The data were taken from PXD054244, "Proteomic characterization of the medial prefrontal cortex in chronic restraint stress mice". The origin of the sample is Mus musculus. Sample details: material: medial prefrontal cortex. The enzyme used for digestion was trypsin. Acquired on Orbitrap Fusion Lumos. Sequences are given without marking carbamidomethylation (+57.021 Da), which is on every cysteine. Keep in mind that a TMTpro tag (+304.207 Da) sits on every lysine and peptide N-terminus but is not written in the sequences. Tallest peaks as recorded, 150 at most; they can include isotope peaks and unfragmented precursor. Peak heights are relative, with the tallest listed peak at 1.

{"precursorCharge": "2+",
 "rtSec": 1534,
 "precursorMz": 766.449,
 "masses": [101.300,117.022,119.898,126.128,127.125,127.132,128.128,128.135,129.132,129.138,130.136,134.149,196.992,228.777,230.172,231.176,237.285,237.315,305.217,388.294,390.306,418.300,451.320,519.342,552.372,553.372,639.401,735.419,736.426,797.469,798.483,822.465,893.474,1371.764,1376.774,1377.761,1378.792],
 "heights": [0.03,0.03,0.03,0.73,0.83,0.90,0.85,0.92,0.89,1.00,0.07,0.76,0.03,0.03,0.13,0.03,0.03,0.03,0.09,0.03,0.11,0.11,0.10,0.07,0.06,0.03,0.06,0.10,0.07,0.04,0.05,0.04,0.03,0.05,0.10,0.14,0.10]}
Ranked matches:
  ITTDSASTK (99%)
Modifications: only the fixed ones
Calculated monoisotopic mass: 1530.8750 Da
Explained intensity: 90%
Bonds covered: 7 of 8
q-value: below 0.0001
Protein match: Pleckstrin homology domain containing, family A member 5 (Plekha5, E9Q6H8)
Position in protein: 287-295
Protein's organism: Mus musculus
Precursor neutral mass: 1530.883 Da
Marked peaks: 451.320 y1 | 552.372 y2 | 639.401 y3 | 797.469 y5 | 418.300 b1 | 519.342 b2 | 735.419 b4 | 822.465 b5 | 893.474 b6 | 390.306 a1 | 305.217 whole tag | 126.128 reporter ion | 127.125 reporter ion | 127.132 reporter ion | 128.128 reporter ion | 128.135 reporter ion | 129.132 reporter ion | 129.138 reporter ion | 130.136 reporter ion | 134.149 reporter ion | 553.372 y2 isotope | 736.426 b4 isotope